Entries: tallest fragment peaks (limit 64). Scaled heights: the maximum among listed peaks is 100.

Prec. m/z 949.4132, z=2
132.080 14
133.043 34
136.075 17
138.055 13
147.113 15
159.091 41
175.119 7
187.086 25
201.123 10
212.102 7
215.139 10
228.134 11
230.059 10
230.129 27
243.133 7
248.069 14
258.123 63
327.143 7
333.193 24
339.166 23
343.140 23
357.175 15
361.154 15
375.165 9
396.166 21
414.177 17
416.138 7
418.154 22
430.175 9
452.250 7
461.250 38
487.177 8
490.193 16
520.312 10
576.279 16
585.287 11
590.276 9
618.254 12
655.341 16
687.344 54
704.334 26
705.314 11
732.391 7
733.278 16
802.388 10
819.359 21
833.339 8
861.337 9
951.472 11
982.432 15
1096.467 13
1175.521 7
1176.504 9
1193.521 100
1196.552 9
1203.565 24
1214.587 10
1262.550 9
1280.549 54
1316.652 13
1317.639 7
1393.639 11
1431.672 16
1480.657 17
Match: AWC(cam)SLSPNYDQDGAWK [near certain, 99%]
Chemical formula: C84H116N22O27S
Bond coverage: 13 of 15
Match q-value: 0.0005
Order taken from the database: A1-W2, G13-A14
Fragment matches:
133.043 imm C(cam)
136.075 imm Y
147.113 y(1)
159.091 imm W
201.123 internal-SL
212.102 internal-PN
230.059 internal-C(cam)S-18
230.129 a(2)
248.069 internal-C(cam)S
258.123 b(2)
333.193 y(2)
361.154 internal-C(cam)SL
375.165 internal-PNY
416.138 internal-DQDG
418.154 b(3)
430.175 internal-DGAW
461.250 y(4)
487.177 b(4)-18
490.193 internal-PNYD
576.279 y(5)
618.254 internal-PNYDQ
704.334 y(6)
733.278 internal-PNYDQD
819.359 y(7)
982.432 y(8)
1096.467 y(9)
1175.521 y(10)-18
1176.504 y(10)-17
1193.521 y(10)
1262.550 y(11)-18
1280.549 y(11)
1393.639 y(12)
1480.657 y(13)

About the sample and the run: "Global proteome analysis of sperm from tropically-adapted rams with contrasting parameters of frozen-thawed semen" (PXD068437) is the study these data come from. The sample was taken from Ovis aries. Conditions of this sample: strain: hair sheep. Protease: trypsin. Acquired on Q Exactive Plus.